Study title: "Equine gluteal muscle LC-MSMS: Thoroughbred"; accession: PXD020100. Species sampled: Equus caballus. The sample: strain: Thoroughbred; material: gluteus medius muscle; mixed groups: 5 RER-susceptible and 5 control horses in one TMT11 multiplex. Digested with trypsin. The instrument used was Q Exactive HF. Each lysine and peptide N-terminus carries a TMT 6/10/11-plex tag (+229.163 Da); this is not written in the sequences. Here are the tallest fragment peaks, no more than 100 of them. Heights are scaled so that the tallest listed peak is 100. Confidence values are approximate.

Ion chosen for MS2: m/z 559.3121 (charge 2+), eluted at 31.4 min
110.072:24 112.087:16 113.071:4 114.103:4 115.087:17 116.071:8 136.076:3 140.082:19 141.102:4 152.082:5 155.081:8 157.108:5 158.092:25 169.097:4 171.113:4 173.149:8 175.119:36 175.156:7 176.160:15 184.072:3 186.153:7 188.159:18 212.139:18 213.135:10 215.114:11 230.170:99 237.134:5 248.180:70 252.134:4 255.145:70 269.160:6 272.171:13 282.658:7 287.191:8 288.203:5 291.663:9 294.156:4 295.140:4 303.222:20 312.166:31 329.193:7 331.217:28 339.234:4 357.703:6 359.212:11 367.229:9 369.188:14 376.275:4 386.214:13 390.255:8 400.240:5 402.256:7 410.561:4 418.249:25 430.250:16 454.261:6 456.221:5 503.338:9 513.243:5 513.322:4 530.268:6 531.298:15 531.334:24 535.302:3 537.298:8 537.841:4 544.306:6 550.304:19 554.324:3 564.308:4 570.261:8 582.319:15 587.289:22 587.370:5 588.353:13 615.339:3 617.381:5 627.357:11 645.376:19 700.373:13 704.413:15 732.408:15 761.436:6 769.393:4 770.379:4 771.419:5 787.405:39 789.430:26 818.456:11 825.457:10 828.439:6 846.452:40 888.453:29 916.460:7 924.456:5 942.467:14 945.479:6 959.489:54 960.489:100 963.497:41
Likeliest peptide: TSLGGSGGPR - 99%
Mass error: +0.6 ppm; Matched intensity: 51%; Backbone bonds with an ion: 9 of 9; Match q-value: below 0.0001; Residues whose order the peaks leave open: none
Fragment assignments: 230.170 -> intact tag | 255.145 -> y2-NH3 | 846.452 -> b8 | 787.405 -> y9 | 175.119 -> y1 | 312.166 -> y3-NH3 | 331.217 -> b1 | 789.430 -> b7 | 418.249 -> b2 | 158.092 -> y1-NH3 | 531.334 -> b3 | 587.289 -> y7 | 303.222 -> a1 | 550.304 -> parent-H2O^2 | 645.376 -> b5 | 112.087 -> imm R-NH3 | 732.408 -> b6 | 704.413 -> a6 | 369.188 -> y4-NH3 | 700.373 -> y8 | 588.353 -> b4 | 272.171 -> y2 | 386.214 -> y4 | 818.456 -> a8 | 503.338 -> a3 | 390.255 -> a2 | 570.261 -> y7-NH3 | 155.081 -> internal GP | 329.193 -> y3 | 761.436 -> a7 | 530.268 -> y6 | 828.439 -> b8-H2O | 400.240 -> b2-H2O | 771.419 -> b7-H2O | 456.221 -> y5-NH3 | 617.381 -> a5 | 157.108 -> y1-H2O | 513.243 -> y6-NH3 | 171.113 -> internal LG | 513.322 -> b3-H2O | 770.379 -> y9-NH3 | 769.393 -> y9-H2O